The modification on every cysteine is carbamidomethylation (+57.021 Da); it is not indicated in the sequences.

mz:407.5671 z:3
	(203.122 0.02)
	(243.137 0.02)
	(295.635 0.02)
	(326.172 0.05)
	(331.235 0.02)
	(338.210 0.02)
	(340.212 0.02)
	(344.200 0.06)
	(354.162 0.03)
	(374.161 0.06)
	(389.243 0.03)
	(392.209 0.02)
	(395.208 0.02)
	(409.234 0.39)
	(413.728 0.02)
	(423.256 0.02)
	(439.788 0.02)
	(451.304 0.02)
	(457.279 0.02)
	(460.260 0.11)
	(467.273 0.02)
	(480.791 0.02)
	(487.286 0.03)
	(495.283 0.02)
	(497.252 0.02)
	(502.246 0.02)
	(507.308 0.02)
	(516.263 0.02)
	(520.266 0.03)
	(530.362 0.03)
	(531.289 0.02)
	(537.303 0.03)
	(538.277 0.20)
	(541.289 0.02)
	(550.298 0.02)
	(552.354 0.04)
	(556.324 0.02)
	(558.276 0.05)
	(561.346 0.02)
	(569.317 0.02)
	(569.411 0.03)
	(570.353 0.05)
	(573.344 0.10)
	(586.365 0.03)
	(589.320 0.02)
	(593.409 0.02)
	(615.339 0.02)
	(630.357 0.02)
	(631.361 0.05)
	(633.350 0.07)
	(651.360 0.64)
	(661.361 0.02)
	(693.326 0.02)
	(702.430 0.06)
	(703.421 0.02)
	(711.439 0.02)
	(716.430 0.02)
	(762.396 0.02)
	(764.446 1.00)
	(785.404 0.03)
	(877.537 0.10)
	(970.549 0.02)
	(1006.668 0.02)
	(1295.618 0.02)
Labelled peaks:
y3 +PHR	409.23
y4 +E	538.28
y5 +L	651.36
y6 +I	764.45
y7 +I	877.54
b5	570.35
y3-NH3	392.21
y4-H2O	520.27
y5-H2O	633.35
y8-NH3 2+	495.28
b3-H2O	326.17
internal-EI	243.14
Call: LTEIILEPHR - 0.90
Modified residues: none
Share of listed intensity explained: 65%
Backbone bonds with an ion: 5 of 9
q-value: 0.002
From protein: Reticulon-4-interacting protein 1 (AM587_10013034, W2K775)
Position in protein: 97-106
Taxon: Phytophthora nicotianae

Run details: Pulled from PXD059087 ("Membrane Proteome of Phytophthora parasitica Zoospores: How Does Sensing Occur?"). The sample was sourced from Phytophthora nicotianae. Recorded for this sample: material: zoospore flagella membrane fraction; time: zoospore stage; medium: V8 liquid medium, then 2% water agar for 7 days, zoospores released in water; extract: membrane-enriched (Mem-PER), SDS-PAGE gel band in-gel tryptic digest. Enzyme used for proteolysis: trypsin. Instrument for these spectra: timsTOF Pro.